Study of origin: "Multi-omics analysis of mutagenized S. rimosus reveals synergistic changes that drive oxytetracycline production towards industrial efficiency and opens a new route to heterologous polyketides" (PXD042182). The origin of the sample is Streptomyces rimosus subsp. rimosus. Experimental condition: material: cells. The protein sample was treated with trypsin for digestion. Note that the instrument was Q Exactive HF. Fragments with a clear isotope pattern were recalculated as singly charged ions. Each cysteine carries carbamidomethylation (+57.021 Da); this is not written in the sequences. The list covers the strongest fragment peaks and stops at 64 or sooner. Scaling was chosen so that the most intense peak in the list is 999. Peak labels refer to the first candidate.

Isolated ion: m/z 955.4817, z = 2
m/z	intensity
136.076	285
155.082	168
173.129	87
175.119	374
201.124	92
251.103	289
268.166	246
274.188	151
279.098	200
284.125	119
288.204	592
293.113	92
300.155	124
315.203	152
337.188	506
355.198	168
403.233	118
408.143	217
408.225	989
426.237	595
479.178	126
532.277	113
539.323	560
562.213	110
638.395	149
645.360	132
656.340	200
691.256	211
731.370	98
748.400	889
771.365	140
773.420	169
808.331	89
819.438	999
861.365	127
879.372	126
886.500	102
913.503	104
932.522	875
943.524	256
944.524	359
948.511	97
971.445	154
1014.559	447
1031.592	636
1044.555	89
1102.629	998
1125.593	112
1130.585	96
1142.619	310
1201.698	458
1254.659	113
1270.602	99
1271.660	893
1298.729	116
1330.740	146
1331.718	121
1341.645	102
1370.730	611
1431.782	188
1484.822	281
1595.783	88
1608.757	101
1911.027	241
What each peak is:
mz,ion
175.119,y1
288.204,y2
403.233,y3
748.400,y6
819.438,y7
932.522,y8
1031.592,y9
1102.629,y10
1201.698,y11
1330.740,y12
1431.782,y13
279.098,b2
408.143,b3
479.178,b4
808.331,b7
879.372,b8
731.370,y6-NH3
1014.559,y9-NH3
1484.822,y14-H2O
562.213,b5-H2O
691.256,b6-H2O
861.365,b8-H2O
251.103,a2
293.113,int. YE
300.155,int. EVA
136.076,imm. Y
Candidates, best first:
- DYEATEVAVLAPFTDLR	confident
PTMs: none
Bonds covered: 13 of 16
Protein match: Triosephosphate isomerase (tpiA2, A0ABY3ZA78)